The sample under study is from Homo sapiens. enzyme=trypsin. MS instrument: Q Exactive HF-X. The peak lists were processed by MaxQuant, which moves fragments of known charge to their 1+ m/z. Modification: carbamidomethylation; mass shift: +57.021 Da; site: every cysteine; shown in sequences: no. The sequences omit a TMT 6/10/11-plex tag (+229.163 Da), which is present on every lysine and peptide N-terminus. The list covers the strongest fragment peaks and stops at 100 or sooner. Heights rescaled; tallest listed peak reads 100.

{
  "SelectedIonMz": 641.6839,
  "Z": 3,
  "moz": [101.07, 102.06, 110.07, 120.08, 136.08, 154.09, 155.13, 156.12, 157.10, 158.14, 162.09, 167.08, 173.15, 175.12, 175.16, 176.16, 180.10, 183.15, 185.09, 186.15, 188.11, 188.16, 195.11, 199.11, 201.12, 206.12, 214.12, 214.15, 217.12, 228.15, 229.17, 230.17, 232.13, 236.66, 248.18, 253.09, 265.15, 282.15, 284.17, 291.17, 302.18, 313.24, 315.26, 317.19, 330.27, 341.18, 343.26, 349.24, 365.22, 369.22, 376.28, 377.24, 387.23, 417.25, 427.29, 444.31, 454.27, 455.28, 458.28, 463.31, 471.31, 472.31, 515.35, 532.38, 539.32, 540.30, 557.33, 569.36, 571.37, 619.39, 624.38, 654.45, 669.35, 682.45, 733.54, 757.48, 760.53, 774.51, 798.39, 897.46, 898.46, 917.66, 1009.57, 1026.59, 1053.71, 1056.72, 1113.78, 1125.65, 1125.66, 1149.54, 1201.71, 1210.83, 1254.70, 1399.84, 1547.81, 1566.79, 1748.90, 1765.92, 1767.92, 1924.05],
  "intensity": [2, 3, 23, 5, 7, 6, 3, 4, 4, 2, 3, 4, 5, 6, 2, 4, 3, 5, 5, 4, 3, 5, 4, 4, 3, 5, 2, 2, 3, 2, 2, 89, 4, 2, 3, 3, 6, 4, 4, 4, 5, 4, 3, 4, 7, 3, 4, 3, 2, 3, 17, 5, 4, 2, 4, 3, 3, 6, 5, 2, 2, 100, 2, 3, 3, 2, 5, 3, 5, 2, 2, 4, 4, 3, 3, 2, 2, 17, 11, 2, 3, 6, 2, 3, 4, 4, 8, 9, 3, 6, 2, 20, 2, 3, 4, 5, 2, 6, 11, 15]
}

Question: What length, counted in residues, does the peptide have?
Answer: Its length is 11 residues.

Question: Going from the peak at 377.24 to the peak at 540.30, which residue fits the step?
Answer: A gap of 163.06 fits tyrosine (Y), residue mass 163.06.

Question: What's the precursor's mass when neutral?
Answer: Mass (neutral) 1922.030 Da, computed as (m/z − 1.00728) × 3.

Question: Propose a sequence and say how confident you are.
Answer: FYEEVHDLERK (very strong)

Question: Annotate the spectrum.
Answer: y1 at 376.28 | y2 at 532.38 | y4 at 774.51 | y6 at 1026.59 | y7 at 1125.66 | y8 at 1254.70 | b1 at 377.24 | b2 at 540.30 | b3 at 669.35 | b4 at 798.39 | b5 at 897.46 | b7 at 1149.54 | y2-NH3 at 515.35 | y4-NH3 at 757.48 | y6-NH3 at 1009.57 | a1 at 349.24 | imm. E at 102.06 | imm. H at 110.07 | imm. F at 120.08 | imm. Y at 136.08 | cleaved tag at 230.17

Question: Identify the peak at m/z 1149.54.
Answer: It is b7 at m/z 1149.54: the first 7 residues (FYEEVHD), charge 1+.

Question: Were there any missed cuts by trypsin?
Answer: Number missed: 1, directly after R10.

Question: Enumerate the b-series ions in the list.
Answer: b1, b2, b3, b4, b5 and b7.